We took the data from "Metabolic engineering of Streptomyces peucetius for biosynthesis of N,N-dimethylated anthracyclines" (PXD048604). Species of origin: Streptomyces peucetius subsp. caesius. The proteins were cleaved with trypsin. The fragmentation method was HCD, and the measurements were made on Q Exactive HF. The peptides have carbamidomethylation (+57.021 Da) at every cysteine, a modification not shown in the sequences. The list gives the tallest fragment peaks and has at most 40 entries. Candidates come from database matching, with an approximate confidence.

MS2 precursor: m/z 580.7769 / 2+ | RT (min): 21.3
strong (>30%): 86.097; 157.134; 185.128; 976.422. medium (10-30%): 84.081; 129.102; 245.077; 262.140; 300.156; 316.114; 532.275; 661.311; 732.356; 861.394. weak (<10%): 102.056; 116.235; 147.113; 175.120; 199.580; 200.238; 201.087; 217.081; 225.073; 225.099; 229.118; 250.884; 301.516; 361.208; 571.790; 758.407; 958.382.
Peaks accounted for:
y1	147.113
y2	262.140
y3	361.208
y5	532.275
y6	661.311
y7	732.356
y8	861.394
y9	976.422
b2	185.128
b3	300.156
y1-H2O	129.102
a2	157.134
EA internal	201.087
DE-CO internal	217.081
LD internal	229.118
DE internal	245.077
DEA internal	316.114
imm. K-NH3	84.081
imm. L/I	86.097
imm. E	102.056
Match: ALDEAEGNVDK
ID confidence: secure, 99%
Lower-ranked matches: none close
Formula: C47H77N13O21
Calculated mass: 1159.5357 Da
Explained intensity: 88%
Cleavages seen: 8 of 10
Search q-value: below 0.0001
Measured neutral mass: 1159.539 Da